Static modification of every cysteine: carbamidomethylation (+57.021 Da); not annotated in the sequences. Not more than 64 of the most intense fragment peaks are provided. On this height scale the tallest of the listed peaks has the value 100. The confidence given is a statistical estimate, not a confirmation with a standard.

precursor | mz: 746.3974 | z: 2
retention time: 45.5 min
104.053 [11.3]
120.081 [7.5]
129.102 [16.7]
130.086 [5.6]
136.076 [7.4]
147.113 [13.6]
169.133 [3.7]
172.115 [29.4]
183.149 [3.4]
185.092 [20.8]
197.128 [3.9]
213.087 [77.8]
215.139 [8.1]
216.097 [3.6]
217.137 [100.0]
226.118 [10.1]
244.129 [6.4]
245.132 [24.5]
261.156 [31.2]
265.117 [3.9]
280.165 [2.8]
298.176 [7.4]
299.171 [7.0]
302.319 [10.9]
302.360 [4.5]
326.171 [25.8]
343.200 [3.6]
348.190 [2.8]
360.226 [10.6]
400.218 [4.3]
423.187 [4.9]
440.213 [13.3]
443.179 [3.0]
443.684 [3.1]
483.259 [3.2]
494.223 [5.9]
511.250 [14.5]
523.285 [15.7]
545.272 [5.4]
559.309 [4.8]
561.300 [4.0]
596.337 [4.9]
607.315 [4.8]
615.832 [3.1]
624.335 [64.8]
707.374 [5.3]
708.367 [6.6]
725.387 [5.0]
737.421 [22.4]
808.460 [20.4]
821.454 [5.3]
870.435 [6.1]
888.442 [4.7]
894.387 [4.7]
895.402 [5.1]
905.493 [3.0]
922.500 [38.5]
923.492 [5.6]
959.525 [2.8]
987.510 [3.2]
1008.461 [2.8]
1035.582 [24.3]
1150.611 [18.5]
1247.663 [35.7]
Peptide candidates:
#1 MLPDINALTYVNK: 99%
Monoisotopic mass: 1490.7803 Da
Precursor mass error: -0.0 ppm
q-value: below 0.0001
Observed mass: 1490.780 Da
Residues the ladder does not order: M1-L2
Peak assignments: 217.137 [a2], 213.087 [int. PD], 624.335 [y5], 922.500 [y8], 1247.663 [y11], 261.156 [y2], 326.171 [int. LPD], 245.132 [b2], 1035.582 [y9], 737.421 [y6], 185.092 [int. PD-28], 808.460 [y7], 1150.611 [y10], 129.102 [y1-18], 523.285 [y4], 511.250 [int. PDINA], 147.113 [y1], 440.213 [int. PDIN], 104.053 [imm. M], 360.226 [y3], 215.139 [int. LT], 136.076 [imm. Y], 299.171 [int. INA], 244.129 [y2-17], 130.086 [y1-17], 607.315 [y5-17], 400.218 [int. NALT], 265.117 [int. TY], 197.128 [int. LT-18], 343.200 [y3-17]

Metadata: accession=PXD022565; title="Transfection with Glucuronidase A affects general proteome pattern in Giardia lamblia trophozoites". organism=Giardia duodenalis assemblage B. Peptides were generated by digestion with trypsin. Mass spectrometer Q Exactive HF, fragmentation HCD.